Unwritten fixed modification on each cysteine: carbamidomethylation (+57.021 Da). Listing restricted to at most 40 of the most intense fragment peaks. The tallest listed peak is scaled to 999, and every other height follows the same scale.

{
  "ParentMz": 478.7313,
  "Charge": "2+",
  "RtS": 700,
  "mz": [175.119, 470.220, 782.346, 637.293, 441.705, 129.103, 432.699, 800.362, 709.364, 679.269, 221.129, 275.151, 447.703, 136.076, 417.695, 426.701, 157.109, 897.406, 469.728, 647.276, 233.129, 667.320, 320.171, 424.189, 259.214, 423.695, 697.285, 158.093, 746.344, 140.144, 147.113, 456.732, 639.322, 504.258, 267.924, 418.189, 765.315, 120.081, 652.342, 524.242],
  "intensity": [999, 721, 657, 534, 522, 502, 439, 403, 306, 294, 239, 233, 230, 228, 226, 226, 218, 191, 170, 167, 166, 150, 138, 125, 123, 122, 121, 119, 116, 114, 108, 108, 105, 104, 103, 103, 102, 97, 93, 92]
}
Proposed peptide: RYPSYDR
Assignment confidence: 99%
Theoretical neutral mass: 955.4512 Da
Precursor mass error: -3.3 ppm
Intensity explained: 47%
Stretches of unproven order: P3-S4
Marked peaks:
136.076,Imm-Y
157.109,y1-H2O+
158.093,y1-NH3+
175.119,y1+
320.171,b2+
469.728,parent-H2O++
470.220,parent-NH3++
504.258,b4+
637.293,y5+
639.322,a5+
667.320,b5+
765.315,b6-NH3+
782.346,b6+
800.362,y6+

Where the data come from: The protein sample was treated with trypsin for digestion. The spectra come from LTQ Orbitrap Elite, and fragmentation was by HCD.